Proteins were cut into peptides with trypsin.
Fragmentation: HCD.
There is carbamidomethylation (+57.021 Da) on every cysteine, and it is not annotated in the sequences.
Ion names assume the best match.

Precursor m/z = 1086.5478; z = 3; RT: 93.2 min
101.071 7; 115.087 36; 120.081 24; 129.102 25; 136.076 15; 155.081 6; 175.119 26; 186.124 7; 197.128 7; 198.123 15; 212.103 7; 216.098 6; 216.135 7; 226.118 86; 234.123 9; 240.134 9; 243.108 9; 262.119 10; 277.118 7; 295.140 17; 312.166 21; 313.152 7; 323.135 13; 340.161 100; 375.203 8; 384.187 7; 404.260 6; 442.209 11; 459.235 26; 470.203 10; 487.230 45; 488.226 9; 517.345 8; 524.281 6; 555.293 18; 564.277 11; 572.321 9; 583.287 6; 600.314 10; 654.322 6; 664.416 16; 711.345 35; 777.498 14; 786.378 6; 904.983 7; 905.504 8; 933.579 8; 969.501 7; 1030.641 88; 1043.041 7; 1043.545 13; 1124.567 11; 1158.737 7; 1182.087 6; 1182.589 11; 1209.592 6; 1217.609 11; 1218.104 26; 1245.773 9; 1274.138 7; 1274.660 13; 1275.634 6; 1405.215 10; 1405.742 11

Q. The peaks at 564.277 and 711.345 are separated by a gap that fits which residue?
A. The distance between the peaks is 147.068, which fits the residue mass of phenylalanine (F), 147.068.

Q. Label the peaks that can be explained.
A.
175.119 → y1 +R
404.260 → y3 +TK
517.345 → y4 +L
664.416 → y5 +F
777.498 → y6 +I
933.579 → y8 +GV
1030.641 → y9 +P
1158.737 → y10 +K
1245.773 → y11 +S
904.983 → y16++
969.501 → y17++ +E
1043.041 → y18++ +F
1124.567 → y19++ +Y
1182.087 → y20++ +D
1217.609 → y21++ +A
1274.138 → y22++ +I
564.277 → b5
711.345 → b6 +F
197.128 → a2
340.161 → internal PQN
375.203 → internal NFI
487.230 → internal PQNF
600.314 → internal PQNFI
101.071 → imm(Q)
120.081 → imm(F)
136.076 → imm(Y)
1043.545 → y18++ 13C
1182.589 → y20++ 13C
1218.104 → y21++ 13C

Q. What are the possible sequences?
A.
  (pyro)-QIPQNFIADYFETSSQCSKPGVIFLTKR	99%

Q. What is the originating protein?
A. C-C motif chemokine 3 (CCL3, P10147), residues 41 to 68.

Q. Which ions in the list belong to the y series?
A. y1, y3, y4, y5, y6, y8, y9, y10, y11, y16, y17, y18, y19, y20, y21 and y22.

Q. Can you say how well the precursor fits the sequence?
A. The computed m/z is 1086.5482; the error is therefore -0.3 ppm.